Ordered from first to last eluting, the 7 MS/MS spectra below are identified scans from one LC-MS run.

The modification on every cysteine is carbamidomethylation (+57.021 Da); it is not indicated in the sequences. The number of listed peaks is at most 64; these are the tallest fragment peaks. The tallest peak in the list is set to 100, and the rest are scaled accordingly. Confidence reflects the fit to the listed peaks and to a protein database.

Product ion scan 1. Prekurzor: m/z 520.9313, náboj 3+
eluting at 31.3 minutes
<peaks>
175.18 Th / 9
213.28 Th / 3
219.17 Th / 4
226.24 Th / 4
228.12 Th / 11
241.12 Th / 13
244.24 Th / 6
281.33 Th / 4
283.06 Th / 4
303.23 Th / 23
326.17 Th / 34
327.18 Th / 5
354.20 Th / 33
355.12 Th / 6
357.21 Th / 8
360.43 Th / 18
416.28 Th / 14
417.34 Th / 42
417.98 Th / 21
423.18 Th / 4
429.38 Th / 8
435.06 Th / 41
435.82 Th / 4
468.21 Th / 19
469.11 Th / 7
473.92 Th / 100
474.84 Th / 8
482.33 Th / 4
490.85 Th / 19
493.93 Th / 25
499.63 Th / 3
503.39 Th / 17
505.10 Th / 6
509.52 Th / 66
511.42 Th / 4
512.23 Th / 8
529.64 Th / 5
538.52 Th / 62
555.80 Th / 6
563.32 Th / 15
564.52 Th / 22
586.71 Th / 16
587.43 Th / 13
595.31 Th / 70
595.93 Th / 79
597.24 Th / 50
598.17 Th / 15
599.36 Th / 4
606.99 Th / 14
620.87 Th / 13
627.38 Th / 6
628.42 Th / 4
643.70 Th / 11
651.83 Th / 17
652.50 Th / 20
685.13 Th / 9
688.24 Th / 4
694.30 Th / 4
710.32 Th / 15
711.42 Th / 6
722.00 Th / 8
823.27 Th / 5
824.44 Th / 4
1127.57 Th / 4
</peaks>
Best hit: EEINELNRM[Oxidation]IQR
How sure: near certain, 99%
Interpreted peaks: y1 at 175.18; b2-H2O at 241.12; y2 at 303.23; b3-H2O at 354.20; b3-H2O M+1 at 355.12; y5 2+ at 360.43; y3 at 416.28; y6 2+ at 417.34; y10 3+ at 435.06; b4-H2O at 468.21; y7 2+ at 473.92; b8-H2O 2+ at 490.85; y8 2+ at 538.52; y4 at 563.32; b9-H2O 2+ at 564.52; y9 2+ at 595.31; b5-H2O at 597.24; b5-H2O M+1 at 598.17; b10-H2O 2+ at 620.87; y10 2+ at 651.83; b11-H2O 2+ at 685.13; b6-H2O at 710.32; b6-H2O M+1 at 711.42; b9-H2O at 1127.57

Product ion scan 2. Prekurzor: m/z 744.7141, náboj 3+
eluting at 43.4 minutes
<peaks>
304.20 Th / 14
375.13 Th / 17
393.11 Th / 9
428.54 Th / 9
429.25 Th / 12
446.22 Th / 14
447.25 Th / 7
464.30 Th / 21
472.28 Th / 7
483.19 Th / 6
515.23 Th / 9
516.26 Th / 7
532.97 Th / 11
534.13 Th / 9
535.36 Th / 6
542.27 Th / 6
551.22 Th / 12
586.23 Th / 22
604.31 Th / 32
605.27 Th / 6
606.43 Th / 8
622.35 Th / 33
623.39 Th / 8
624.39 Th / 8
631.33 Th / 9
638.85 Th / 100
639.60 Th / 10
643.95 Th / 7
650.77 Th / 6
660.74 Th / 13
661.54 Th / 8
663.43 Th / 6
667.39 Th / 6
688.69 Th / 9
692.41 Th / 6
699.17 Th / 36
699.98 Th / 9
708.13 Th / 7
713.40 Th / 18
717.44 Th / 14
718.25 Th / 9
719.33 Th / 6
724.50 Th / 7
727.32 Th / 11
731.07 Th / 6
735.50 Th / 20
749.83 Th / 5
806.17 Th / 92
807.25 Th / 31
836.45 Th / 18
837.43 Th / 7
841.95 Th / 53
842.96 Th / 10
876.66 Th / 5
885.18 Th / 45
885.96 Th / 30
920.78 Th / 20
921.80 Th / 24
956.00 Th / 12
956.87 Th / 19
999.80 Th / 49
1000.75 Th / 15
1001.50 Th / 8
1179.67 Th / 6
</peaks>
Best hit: SFSAASAITPSVSRTSFSSVSR
How sure: near certain, 99%
Interpreted peaks: b3-H2O at 304.20; b4-H2O at 375.13; b4 at 393.11; b5-H2O at 446.22; b5 at 464.30; b6 at 551.22; b7 at 622.35; b7 M+1 at 623.39; y13 2+ at 699.17; b8-H2O at 717.44; b8 at 735.50; y15 2+ at 806.17; b9 at 836.45; b9 M+1 at 837.43; y17 2+ at 885.18; y18 2+ at 920.78; y19 2+ at 956.00; y20 2+ at 999.80

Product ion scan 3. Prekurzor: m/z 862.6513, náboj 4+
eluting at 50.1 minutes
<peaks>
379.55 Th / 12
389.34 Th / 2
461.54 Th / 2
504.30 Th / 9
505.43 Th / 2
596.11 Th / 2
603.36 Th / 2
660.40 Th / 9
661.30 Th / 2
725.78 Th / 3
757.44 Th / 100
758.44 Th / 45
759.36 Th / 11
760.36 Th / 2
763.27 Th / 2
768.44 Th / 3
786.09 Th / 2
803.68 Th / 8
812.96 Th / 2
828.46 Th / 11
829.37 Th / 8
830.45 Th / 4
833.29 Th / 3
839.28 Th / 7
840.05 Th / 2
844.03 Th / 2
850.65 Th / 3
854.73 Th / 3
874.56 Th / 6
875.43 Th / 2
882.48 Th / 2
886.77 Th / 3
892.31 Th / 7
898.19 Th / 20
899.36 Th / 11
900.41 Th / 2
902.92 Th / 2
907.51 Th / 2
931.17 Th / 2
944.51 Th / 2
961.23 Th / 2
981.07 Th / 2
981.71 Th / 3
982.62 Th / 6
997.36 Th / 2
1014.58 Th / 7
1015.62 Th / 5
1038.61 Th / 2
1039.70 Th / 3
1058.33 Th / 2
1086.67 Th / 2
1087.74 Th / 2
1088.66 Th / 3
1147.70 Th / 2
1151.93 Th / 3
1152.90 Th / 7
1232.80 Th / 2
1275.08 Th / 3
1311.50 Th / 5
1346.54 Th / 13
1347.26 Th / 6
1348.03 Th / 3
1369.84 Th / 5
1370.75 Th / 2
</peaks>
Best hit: NHEEEM[Oxidation]KEFSSQLAGQVNVEMDAAPGVDLTR
How sure: near certain, 98%
Interpreted peaks: y7 2+ at 379.55; y3 at 389.34; y4 at 504.30; y4 M+1 at 505.43; y5 at 603.36; y6 at 660.40; y6 M+1 at 661.30; y7 at 757.44; y7 M+1 at 758.44; y8 at 828.46; b24 3+ at 898.19; b17 2+ at 981.07; y10 at 1014.58; y10 M+1 at 1015.62; b19 2+ at 1087.74; b22 2+ at 1275.08; b11-H2O or b24 2+ at 1346.54

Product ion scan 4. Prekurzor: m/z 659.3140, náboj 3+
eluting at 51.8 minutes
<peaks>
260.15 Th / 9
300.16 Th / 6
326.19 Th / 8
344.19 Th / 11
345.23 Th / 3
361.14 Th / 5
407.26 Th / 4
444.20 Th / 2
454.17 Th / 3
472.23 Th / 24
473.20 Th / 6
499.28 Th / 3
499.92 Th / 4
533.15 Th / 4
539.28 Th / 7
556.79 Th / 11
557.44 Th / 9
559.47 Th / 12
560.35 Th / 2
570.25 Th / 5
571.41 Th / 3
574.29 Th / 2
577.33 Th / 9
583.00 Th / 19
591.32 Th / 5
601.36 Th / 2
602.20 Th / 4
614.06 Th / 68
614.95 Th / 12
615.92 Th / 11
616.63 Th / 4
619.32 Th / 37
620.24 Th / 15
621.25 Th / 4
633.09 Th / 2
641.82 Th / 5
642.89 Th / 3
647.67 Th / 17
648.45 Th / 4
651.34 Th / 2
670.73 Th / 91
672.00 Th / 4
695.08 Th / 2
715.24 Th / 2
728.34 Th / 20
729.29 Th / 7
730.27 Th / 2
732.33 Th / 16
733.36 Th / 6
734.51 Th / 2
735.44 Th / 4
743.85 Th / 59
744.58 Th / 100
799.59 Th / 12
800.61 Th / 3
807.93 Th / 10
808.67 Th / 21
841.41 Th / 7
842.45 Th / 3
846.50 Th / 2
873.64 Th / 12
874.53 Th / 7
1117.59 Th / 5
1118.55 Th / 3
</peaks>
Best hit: ETMQFLNDRLASYMEK
How sure: near certain, 99%
Interpreted peaks: b3-H2O at 344.19; y3 at 407.26; b4-H2O at 472.23; y8 2+ at 499.28; y9 2+ at 556.79; b9-H2O 2+ at 559.47; y4 at 570.25; y14 3+ at 583.00; y10 2+ at 614.06; b5-H2O at 619.32; y11 2+ at 670.73; y6 at 728.34; y6 M+1 at 729.29; b6-H2O at 732.33; y12 2+ at 743.85; y13 2+ at 807.93; y7 at 841.41; y7 M+1 at 842.45; y14 2+ at 873.64

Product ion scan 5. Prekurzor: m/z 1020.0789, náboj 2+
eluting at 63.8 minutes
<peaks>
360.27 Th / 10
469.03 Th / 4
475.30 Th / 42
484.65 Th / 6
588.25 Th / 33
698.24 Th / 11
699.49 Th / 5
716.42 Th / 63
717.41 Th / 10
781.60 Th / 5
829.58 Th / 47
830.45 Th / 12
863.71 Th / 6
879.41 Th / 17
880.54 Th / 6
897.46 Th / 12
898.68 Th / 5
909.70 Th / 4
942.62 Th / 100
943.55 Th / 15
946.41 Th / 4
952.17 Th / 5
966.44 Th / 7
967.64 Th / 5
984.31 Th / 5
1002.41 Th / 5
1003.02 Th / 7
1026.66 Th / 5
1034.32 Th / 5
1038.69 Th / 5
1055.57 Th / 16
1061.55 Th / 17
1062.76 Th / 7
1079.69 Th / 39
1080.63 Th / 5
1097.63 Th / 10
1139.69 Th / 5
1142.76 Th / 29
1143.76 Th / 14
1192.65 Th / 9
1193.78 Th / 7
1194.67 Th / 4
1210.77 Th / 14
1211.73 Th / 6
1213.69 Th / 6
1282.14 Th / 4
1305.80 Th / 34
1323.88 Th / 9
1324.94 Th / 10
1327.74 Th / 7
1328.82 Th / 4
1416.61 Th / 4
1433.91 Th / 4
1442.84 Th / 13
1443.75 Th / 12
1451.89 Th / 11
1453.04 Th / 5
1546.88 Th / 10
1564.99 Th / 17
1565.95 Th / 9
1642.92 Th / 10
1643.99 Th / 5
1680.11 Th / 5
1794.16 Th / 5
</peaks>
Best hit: ILVATVDNASILLQIDNAR
How sure: near certain, 99%
Interpreted peaks: y3 at 360.27; y4 at 475.30; y5 at 588.25; y6 at 716.42; y6 M+1 at 717.41; y7 at 829.58; y7 M+1 at 830.45; b9-H2O at 879.41; b9 at 897.46; y8 at 942.62; y8 M+1 at 943.55; b10-H2O at 966.44; y9-NH3 at 1038.69; y9 at 1055.57; b11-H2O at 1079.69; b11 at 1097.63; y10 at 1142.76; y10 M+1 at 1143.76; b12-H2O at 1192.65; b12 at 1210.77; b12 M+1 at 1211.73; y11 at 1213.69; b13-H2O at 1305.80; b13 at 1323.88; y12 at 1327.74; y12 M+1 at 1328.82; b14-H2O at 1433.91; y13 at 1442.84; y13 M+1 at 1443.75; b14 at 1451.89; b14 M+1 at 1453.04; b15-H2O at 1546.88; b15 at 1564.99; b15 M+1 at 1565.95; y15 at 1642.92; y15 M+1 at 1643.99; b16 at 1680.11; b17 at 1794.16

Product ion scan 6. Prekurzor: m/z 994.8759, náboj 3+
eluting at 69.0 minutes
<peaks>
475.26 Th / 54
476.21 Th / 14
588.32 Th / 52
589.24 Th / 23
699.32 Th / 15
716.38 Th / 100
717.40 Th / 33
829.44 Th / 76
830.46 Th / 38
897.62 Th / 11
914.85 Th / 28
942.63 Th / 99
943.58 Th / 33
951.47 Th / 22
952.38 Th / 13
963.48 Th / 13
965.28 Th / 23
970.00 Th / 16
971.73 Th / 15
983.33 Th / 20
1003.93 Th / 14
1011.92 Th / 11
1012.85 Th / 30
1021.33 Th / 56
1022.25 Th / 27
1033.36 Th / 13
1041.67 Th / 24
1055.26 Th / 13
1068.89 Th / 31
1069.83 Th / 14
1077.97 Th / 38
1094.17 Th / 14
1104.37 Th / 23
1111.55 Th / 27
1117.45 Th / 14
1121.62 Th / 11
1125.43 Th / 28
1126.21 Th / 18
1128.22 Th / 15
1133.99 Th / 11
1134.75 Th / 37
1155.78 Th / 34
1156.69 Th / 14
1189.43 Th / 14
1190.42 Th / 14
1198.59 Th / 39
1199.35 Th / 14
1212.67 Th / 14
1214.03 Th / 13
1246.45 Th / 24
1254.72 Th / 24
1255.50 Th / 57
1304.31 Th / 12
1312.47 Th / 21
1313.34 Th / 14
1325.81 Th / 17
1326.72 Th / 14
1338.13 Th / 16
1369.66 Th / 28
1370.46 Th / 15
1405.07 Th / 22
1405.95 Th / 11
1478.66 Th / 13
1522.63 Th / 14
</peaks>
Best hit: TIEDLKGQILTLTTDNANVLLQIDNAR
How sure: near certain, 99%
Interpreted peaks: y4 at 475.26; y4 M+1 at 476.21; y5 at 588.32; y5 M+1 at 589.24; y6-NH3 at 699.32; y6 at 716.38; y6 M+1 at 717.40; y7 at 829.44; y7 M+1 at 830.46; b17 2+ at 914.85; y8 at 942.63; y8 M+1 at 943.58; b18 2+ at 971.73; b19 2+ at 1021.33; y9 at 1041.67; b20 2+ at 1077.97; b10 at 1111.55; y10 at 1155.78; y10 M+1 at 1156.69; b22 2+ at 1198.59; b11 at 1212.67; b23 2+ at 1254.72; b24 2+ at 1312.47; b12 at 1325.81; b12 M+1 at 1326.72; b26 2+ at 1405.07

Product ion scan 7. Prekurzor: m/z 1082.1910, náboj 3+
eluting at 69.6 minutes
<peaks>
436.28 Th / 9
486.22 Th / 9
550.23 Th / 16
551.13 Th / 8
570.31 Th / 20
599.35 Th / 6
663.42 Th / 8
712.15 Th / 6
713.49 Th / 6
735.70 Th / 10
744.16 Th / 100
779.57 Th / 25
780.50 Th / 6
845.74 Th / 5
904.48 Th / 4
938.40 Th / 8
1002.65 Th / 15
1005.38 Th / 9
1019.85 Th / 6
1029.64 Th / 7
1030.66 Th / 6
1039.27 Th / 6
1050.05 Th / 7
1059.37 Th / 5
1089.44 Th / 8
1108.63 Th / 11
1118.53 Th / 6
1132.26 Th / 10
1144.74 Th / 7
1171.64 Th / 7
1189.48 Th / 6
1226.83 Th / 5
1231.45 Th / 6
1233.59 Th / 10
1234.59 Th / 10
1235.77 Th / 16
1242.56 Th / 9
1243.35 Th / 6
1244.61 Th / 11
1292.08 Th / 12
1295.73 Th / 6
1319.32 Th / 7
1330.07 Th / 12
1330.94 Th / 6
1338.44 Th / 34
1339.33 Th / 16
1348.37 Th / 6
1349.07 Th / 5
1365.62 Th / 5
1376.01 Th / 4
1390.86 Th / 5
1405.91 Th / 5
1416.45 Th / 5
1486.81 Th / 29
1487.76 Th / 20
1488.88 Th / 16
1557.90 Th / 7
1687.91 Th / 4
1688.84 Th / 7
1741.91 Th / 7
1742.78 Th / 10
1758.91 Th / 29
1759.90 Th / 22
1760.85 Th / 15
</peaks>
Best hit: DLQNVSTGDVNVEMNAAPGVDLTQLLNNM[Oxidation]R
How sure: very likely, 90%
Interpreted peaks: y3 at 436.28; y4 at 550.23; b5 at 570.31; y5 at 663.42; y13 2+ at 744.16; y14 2+ at 779.57; y7 at 904.48; y8 at 1005.38; b10 at 1029.64; b10 M+1 at 1030.66; y20 2+ at 1108.63; y9 at 1118.53; y10 at 1233.59; b12 at 1242.56; b25 2+ at 1292.08; y25 2+ at 1338.44; b26 2+ at 1348.37; y13 at 1486.81; y13 M+1 at 1487.76; y14 at 1557.90; b16 at 1687.91; y16 at 1742.78; b17 at 1758.91; b17 M+1 at 1759.90

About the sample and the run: This sample is of Mus musculus origin. Male mice were fed a heavy-lysine SILAC diet for 3-week pulses at different ages (weaning to 7 weeks, with or without a 3-week light chase; 12–15 weeks; 42–45 weeks). The study measured new protein incorporation into cartilage, bone, skin and plasma to follow proteome turnover during skeletal growth and ageing. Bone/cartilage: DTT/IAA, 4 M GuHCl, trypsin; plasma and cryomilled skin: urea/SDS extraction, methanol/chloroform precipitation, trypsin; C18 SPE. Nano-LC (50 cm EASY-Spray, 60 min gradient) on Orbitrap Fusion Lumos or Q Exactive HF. Sample conditions: treatment: pulsed SILAC heavy lysine diet. Protease: trypsin. Method used for fragmentation: CID. Fragment masses are of low resolution, good to about 0.5 m/z.